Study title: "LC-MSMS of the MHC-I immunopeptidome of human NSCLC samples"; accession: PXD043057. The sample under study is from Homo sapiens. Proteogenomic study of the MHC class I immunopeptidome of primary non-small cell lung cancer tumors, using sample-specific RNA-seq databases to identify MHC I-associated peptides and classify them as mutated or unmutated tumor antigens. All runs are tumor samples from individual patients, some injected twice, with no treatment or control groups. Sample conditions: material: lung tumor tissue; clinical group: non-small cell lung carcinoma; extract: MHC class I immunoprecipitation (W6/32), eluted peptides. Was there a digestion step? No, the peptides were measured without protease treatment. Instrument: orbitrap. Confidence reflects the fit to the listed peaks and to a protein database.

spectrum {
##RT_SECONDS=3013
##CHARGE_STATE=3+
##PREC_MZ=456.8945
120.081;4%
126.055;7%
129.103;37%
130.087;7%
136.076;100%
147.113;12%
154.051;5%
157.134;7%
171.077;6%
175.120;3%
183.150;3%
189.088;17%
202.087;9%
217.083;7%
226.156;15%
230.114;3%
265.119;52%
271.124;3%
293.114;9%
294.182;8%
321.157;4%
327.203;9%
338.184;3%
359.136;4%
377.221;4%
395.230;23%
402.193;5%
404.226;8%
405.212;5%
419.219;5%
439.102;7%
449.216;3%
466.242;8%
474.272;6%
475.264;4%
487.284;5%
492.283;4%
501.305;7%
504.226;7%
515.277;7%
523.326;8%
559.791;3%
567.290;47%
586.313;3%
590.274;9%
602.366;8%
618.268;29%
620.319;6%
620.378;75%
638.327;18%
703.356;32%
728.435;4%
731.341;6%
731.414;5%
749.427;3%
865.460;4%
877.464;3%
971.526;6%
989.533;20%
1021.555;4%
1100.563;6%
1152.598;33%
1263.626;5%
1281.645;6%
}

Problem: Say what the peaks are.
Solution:
| m/z | ion |
|---|---|
| 338.184 | y2 +RY |
| 466.242 | y3 +Q |
| 567.290 | y4 +T |
| 638.327 | y5 +A |
| 865.460 | y7 +NL |
| 1021.555 | y8 +R |
| 1152.598 | y9 +M |
| 1281.645 | y10 +E |
| 217.083 | b2 +SE |
| 504.226 | b4 +MR |
| 618.268 | b5 +N |
| 321.157 | y2-NH3 |
| 449.216 | y3-NH3 |
| 620.319 | y5-H2O |
| 1263.626 | y10-H2O |
| 189.088 | a2 |
| 590.274 | a5 |
| 402.193 | internal MRN |
| 515.277 | internal MRNL |
| 136.076 | Imm-Y |

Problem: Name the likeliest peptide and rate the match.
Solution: SEMRNLATQRY
Chance of being right: 99%

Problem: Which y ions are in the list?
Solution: y2, y3, y4, y5, y7, y8, y9 and y10.